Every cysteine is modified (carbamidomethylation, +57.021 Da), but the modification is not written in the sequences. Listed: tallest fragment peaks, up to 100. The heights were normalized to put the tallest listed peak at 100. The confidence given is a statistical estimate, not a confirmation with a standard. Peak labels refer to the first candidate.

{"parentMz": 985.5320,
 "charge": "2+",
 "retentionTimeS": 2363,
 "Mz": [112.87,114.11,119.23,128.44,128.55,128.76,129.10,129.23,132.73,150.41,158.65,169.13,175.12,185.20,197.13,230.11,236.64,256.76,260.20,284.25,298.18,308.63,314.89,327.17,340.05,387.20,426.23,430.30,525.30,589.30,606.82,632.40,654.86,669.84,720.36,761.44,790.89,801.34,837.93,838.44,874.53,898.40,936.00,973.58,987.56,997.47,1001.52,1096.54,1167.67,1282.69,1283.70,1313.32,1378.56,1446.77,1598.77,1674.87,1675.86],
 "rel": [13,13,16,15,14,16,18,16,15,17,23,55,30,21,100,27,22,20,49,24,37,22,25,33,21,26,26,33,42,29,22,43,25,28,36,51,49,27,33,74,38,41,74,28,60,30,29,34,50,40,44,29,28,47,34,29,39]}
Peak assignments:
m/z 260.20: y2
m/z 430.30: y4
m/z 632.40: y6
m/z 761.44: y7
m/z 874.53: y8
m/z 973.58: y9
m/z 1167.67: y11
m/z 1282.69: y12
m/z 1674.87: y15
m/z 837.93: y15(2+)
m/z 936.00: y17(2+)
m/z 197.13: b2
m/z 525.30: b5
m/z 997.47: b9
m/z 1096.54: b10
m/z 669.84: b12(2+)
m/z 720.36: b13(2+)
m/z 129.10: y1-H2O
m/z 169.13: a2
m/z 230.11: TQ internal
m/z 298.18: PVT internal
m/z 426.23: PVTQ internal
m/z 589.30: PVTQY internal
m/z 1283.70: y12 13C
m/z 1675.86: y15 13C
Candidate peptides:
1. VPVTQYDGHVIETTGLIK (prob. 99%)
Molecular formula: C89H144N22O28; Calculated mass: 1969.0520 Da; Intensity explained: 54%; Cleavages seen: 13 of 17; Order not fixed by the main ion series: T4-Q5, G8-H9, G15-L16, I17-K18

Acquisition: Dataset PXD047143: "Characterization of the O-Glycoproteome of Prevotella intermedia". The sample material stems from Prevotella intermedia ATCC 25611 = DSM 20706. Experimental condition: strain: ATCC 25611. Protease: trypsin. Spectrometer: Orbitrap Fusion Lumos.